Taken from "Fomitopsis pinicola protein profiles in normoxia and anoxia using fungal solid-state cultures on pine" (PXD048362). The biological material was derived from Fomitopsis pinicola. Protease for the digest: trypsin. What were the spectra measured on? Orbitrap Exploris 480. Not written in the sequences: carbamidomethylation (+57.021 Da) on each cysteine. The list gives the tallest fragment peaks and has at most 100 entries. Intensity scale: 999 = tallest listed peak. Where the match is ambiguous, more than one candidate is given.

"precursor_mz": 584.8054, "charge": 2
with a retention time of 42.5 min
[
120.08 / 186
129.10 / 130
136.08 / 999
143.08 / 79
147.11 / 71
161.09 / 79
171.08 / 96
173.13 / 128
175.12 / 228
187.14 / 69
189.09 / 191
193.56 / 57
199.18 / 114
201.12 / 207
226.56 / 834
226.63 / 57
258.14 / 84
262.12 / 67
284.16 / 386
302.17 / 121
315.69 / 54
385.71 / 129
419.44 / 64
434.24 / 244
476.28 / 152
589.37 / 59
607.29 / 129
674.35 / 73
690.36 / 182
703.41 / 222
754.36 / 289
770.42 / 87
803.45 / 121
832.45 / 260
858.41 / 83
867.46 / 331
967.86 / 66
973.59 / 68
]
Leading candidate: STLLFNAM[Oxidation]QK
Match probability: 0.99
Mods: oxidation on M8
Elemental formula: C51H85N13O16S
Calculated monoisotopic mass: 1167.5958 Da
Matched intensity: 33%
Bonds covered: 5 of 9
Protein match: FAD-binding domain-containing protein (FOMPIDRAFT_142547, S8FBC7)
Protein positions: 282-291
Order not fixed by the main ion series: S1-T2, N6-Q9
Annotated peaks: 147.11: y1 | 607.29: y5 | 754.36: y6 | 867.46: y7 | 189.09: b2 | 302.17: b3 | 129.10: y1-H2O | 258.14: y2-NH3 | 690.36: y6-CH4SO | 171.08: b2-H2O | 284.16: b3-H2O | 161.09: a2 | 120.08: imm(F)